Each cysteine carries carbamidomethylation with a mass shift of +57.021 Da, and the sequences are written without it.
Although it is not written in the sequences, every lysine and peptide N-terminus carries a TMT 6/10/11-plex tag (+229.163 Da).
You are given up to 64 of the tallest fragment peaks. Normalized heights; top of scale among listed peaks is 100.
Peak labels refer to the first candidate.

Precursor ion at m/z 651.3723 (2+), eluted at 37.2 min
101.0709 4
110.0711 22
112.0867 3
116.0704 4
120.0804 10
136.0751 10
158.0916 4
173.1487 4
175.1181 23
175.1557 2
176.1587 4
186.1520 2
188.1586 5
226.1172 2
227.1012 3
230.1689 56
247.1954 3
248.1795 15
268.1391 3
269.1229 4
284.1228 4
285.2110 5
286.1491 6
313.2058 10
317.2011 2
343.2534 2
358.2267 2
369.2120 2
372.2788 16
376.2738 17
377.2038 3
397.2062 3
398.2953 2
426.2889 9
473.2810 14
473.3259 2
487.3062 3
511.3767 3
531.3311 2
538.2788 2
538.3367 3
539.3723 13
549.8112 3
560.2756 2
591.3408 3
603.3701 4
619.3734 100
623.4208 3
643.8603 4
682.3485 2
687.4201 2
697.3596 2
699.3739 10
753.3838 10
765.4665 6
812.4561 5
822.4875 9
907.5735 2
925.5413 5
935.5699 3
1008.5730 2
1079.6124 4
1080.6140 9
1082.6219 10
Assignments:
175.12	y1
473.28	y4
699.37	y6
812.46	y7
925.54	y8
377.20	b1
603.37	b3
158.09	y1-NH3
286.15	y2-NH3
682.35	y6-NH3
426.29	b2-CH4SO
539.37	b3-CH4SO
765.47	b5-CH4SO
822.49	b6-CH4SO
935.57	b7-CH4SO
619.37	prec-CH4SO^2
101.07	imm. Q
112.09	imm. R-NH3
230.17	cleaved tag
Top candidate: M[+15.9949]ILPEGIQR, 0.90
PTMs: oxidation on M1
Precursor mass error: -5.8 ppm
Cleavages seen: 5 of 8
Observed mass: 1300.730 Da
Stretches of unproven order: P4-E5, G6-Q8

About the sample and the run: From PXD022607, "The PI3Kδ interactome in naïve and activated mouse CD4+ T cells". Sampled organism(s): Mus musculus. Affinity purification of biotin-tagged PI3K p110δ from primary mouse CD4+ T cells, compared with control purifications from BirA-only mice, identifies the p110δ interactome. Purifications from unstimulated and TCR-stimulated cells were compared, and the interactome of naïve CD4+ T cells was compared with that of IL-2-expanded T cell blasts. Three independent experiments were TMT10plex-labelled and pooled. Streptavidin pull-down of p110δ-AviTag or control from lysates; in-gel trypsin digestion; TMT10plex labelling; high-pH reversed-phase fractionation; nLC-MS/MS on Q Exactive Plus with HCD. Digestion protease: trypsin. For these measurements the instrument was Q Exactive Plus and fragmentation was done by HCD.